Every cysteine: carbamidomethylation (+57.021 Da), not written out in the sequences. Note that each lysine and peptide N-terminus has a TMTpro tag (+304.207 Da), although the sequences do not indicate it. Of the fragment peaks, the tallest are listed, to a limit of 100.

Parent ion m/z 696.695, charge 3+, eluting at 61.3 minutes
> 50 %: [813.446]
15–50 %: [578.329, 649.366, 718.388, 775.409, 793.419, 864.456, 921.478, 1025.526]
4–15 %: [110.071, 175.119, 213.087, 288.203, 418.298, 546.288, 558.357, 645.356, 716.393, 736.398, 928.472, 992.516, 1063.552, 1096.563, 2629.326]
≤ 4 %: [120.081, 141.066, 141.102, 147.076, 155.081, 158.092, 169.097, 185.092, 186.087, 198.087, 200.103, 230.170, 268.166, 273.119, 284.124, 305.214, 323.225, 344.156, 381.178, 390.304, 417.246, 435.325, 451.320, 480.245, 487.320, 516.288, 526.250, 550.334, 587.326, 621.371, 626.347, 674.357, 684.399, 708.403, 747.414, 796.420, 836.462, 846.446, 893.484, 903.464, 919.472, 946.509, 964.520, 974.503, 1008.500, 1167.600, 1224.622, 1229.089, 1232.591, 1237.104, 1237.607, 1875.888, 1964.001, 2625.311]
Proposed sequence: LCASGAGAAPDPAVEEIR
Confidence: 99%
Cleavages seen: 17 of 17; Organism: Rattus norvegicus; Precursor neutral mass: 2087.063 Da
What each peak is: 175.119 (y1), 288.203 (y2), 417.246 (y3), 546.288 (y4), 645.356 (y5), 716.393 (y6), 813.446 (y7), 928.472 (y8), 1025.526 (y9), 1096.563 (y10), 1167.600 (y11), 1224.622 (y12), 418.298 (b1), 578.329 (b2), 649.366 (b3), 736.398 (b4), 793.419 (b5), 864.456 (b6), 921.478 (b7), 992.516 (b8), 1063.552 (b9), 158.092 (y1-17), 796.420 (y7-17), 1008.500 (y9-17), 718.388 (b4-18), 775.409 (b5-18), 846.446 (b6-18), 903.464 (b7-18), 974.503 (b8-18), 390.304 (a1), 550.334 (a2), 621.371 (a3), 708.403 (a4), 836.462 (a6), 893.484 (a7), 964.520 (a8), 141.102 (internal AP-28), 169.097 (internal AP), 185.092 (internal PD-28), 186.087 (internal GAG), 200.103 (internal AGA), 213.087 (internal PD), 268.166 (internal PAV), 273.119 (internal SGAG), 284.124 (internal APD), 381.178 (internal APDP), 480.245 (internal PDPAV), 526.250 (internal PAVEE), 305.214 (cleaved tag)

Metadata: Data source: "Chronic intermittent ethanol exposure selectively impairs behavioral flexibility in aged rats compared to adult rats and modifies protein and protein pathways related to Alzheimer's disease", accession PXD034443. Organism: Rattus norvegicus. The sample: material: hippocampus; time: young adult (8 weeks old at start); tmt mix: ethanol gavage and water gavage rats; fraction: 16. The protein sample was treated with trypsin for digestion. Run on Q Exactive HF.